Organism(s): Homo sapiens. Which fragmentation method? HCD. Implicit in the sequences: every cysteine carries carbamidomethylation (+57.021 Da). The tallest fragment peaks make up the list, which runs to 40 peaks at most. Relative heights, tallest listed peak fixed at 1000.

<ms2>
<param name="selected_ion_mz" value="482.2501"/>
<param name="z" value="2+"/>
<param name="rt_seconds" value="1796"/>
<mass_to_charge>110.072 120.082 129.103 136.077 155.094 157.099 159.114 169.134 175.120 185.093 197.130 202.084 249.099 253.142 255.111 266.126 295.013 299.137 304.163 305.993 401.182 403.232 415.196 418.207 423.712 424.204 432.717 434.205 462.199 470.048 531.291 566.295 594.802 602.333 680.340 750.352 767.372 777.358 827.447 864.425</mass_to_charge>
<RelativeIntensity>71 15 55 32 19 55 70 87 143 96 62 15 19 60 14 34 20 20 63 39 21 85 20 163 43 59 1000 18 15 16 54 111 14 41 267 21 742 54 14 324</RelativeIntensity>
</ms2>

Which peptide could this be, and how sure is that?
VPSNYVER
How sure: secure, 99%

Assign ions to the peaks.
Imm-Y = 136.077, PS-CO internal = 157.099, a2 = 169.134, y1 = 175.120, PS internal = 185.093, b2 = 197.130, SN internal = 202.084, PSN internal = 299.137, y2 = 304.163, y3 = 403.232, y7-H2O++ = 423.712, y7-NH3++ = 424.204, y7++ = 432.717, PSNY internal = 462.199, y4 = 566.295, y5 = 680.340, y6-NH3 = 750.352, y6 = 767.372, y7 = 864.425

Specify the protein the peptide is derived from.
SH2/SH3 adapter protein NCK1 (NCK1, P16333), residues 51 to 58; it is shared, with other genes numbering 1.

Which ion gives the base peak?
The ion y7++ gives the peak at m/z 432.717; it corresponds to the last 7 residues (PSNYVER), charge 2+.